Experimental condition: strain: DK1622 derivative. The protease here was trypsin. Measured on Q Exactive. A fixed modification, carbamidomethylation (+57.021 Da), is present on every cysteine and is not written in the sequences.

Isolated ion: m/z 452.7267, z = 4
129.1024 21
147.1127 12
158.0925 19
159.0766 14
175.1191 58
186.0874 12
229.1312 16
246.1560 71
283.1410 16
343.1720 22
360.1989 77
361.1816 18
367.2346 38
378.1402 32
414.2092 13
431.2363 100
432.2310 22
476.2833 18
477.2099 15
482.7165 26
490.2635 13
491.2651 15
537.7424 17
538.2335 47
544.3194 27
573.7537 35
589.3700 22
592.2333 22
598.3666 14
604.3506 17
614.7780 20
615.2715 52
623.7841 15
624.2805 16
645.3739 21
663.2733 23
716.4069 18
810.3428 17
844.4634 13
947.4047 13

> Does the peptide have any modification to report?
The answer is no.

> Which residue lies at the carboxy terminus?
Residue: arginine (R).

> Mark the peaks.
y1 +R 175.1191
y2 +A 246.1560
y3 +N 360.1989
y4 +A 431.2363
y5 +L 544.3194
y6 +T 645.3739
y7 +A 716.4069
y8 +Q 844.4634
y9(2+) +H 491.2651
b8(2+) 482.7165
y1-17 158.0925
y2-17 229.1312
y3-17 343.1720
y4-17 414.2092
b3-17 378.1402
b4-17 477.2099
b5-17 592.2333
b6-17 663.2733
b7-17 810.3428
b8-17 947.4047
b9-18(2+) 537.7424
b9-17(2+) 538.2335
b10-17(2+) 573.7537
b11-18(2+) 623.7841
b11-17(2+) 624.2805
int(AN) 186.0874

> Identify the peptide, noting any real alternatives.
#1 QEHVDAFHQATLANAR (0.99)